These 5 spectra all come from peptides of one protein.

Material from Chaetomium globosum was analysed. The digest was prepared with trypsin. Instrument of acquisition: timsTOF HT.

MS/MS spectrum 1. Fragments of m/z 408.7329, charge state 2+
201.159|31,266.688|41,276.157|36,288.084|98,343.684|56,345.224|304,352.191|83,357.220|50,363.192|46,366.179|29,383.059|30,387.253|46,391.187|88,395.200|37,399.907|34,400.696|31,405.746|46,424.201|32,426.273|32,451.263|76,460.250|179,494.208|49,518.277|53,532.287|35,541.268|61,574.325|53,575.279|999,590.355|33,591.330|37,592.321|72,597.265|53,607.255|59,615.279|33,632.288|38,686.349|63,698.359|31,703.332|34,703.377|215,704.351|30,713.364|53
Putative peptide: LKDDGIR
How sure: 95%
Marked peaks: internal-DDG at 288.08, y6-NH3 2+ at 343.68, y3 at 345.22, y6 2+ at 352.19, b3 at 357.22, y4 at 460.25, y5 at 575.28, y6-NH3 at 686.35, y6 at 703.38

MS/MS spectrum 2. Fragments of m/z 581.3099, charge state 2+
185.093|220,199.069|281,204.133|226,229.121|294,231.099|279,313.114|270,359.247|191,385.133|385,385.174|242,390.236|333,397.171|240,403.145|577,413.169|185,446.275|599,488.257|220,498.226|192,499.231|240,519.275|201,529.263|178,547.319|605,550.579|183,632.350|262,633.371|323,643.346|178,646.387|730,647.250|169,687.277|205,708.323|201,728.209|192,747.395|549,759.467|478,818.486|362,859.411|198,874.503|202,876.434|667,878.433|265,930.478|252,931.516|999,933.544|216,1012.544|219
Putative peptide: TEGDIVTSLAR
How sure: 99%
Marked peaks: b2 at 231.10, b4-H2O at 385.13, b4 at 403.15, y4 at 446.28, b5-H2O at 498.23, y5 at 547.32, y6 at 646.39, y7 at 759.47, y8 at 874.50, y9 at 931.52

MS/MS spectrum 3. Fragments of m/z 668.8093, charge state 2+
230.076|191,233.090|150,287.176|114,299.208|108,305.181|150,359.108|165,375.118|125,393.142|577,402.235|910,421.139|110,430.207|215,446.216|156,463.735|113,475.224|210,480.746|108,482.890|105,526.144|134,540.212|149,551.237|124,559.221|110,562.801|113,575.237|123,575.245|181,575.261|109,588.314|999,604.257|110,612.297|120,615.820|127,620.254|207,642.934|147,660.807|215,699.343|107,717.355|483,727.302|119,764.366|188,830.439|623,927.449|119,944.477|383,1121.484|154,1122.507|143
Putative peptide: NDYNLEWPSAK
How sure: 99%
Marked peaks: b2 at 230.08, y3-H2O at 287.18, y3 at 305.18, b3 at 393.14, y4 at 402.24, y8-H2O 2+ at 463.74, y5 at 588.31, y6-H2O at 699.34, y6 at 717.36, y7 at 830.44, y8-NH3 at 927.45, y8 at 944.48

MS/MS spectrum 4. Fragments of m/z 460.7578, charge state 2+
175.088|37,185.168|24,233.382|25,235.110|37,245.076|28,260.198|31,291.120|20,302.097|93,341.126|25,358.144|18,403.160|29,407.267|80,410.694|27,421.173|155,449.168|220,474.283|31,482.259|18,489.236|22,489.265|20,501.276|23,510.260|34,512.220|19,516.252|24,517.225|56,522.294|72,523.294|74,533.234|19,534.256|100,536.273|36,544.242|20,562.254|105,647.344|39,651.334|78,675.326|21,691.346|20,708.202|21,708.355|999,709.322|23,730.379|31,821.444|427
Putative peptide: VLGEDFLK
How sure: 99%
Marked peaks: a2 at 185.17, internal-ED at 245.08, y2 at 260.20, internal-GED at 302.10, y3 at 407.27, internal-GEDF at 449.17, y4 at 522.29, y5 at 651.33, y6 at 708.36, y7 at 821.44

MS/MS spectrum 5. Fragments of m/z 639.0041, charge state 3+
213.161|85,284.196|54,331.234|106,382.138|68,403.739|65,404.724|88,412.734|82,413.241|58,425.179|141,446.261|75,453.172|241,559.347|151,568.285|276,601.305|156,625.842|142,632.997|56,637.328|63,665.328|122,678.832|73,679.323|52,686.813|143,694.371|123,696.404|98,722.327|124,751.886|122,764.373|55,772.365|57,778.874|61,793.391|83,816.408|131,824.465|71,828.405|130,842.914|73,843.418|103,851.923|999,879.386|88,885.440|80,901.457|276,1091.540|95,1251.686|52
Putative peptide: LVAEDHPTLDQHIDAIK
How sure: 99%
Marked peaks: b2 at 213.16, b3 at 284.20, y3 at 331.23, internal-EDH at 382.14, y7 2+ at 412.73, b4 at 413.24, y4 at 446.26, internal-AEDH at 453.17, y5 at 559.35, y15 3+ at 568.29, y16 3+ at 601.31, y11 2+ at 625.84, parent-H2O 3+ at 633.00, a6 at 637.33, b6 at 665.33, b12 2+ at 678.83, y12 2+ at 694.37, y6 at 696.40, y13 2+ at 751.89, y14 2+ at 816.41, y7 at 824.47, b15 2+ at 828.41, y15-H2O 2+ at 842.91, y15-NH3 2+ at 843.42, y15 2+ at 851.92, y16 2+ at 901.46, b10 at 1091.54

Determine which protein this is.
Beta-xylanase (CHGG_03680, Q2H7X4).

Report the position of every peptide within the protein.
TEGDIVTSLAR (46-56), VLGEDFLK (130-137), NDYNLEWPSAK (155-165), LKDDGIR (176-182), LVAEDHPTLDQHIDAIK (192-208).

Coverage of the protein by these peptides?
Residue count: 54 covered of 315 total (17%).